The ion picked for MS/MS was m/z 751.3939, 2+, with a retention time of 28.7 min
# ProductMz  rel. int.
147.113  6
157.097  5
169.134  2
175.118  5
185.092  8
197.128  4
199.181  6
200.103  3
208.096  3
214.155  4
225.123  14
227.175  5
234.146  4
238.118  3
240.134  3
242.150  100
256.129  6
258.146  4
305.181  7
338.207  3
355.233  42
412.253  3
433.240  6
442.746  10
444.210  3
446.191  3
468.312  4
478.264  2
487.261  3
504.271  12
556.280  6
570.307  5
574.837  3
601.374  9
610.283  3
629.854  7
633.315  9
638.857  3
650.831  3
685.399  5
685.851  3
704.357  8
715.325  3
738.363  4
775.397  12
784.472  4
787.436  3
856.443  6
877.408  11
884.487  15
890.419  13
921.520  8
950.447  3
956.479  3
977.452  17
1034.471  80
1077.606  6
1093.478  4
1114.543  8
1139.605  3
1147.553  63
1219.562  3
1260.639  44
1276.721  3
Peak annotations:
- y1, 147.113
- int IL-CO, 199.181
- int AQ, 200.103
- a2, 214.155
- b2-NH3, 225.123
- int IL, 227.175
- y2, 234.146
- int LGS-H2O, 240.134
- b2, 242.150
- int LGS, 258.146
- y3, 305.181
- b3-NH3, 338.207
- b3, 355.233
- int QILG, 412.253
- y4, 433.240
- b4, 468.312
- y5, 504.271
- y6, 633.315
- y14-H2O++, 685.851
- y7, 704.357
- y8, 775.397
- y9, 890.419
- y10, 977.452
- y11, 1034.471
- y12, 1147.553
- y13, 1260.639
Proposed peptides:
#1 LQILGSDAAEAQASK (confidence 0.99)
PTMs: none
Chemical formula: C63H108N18O24
Calculated monoisotopic mass: 1500.7784 Da
Precursor error: -3.4 ppm
Bonds covered: 13 of 14
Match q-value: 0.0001
Measured neutral mass: 1500.773 Da
Order taken from the database: L1-Q2

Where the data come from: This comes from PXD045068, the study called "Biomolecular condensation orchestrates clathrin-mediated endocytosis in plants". Species sampled: Arabidopsis thaliana. The sample: strain: PSB-D; material: cell suspension culture. The protease here was trypsin. Data acquired on Q Exactive.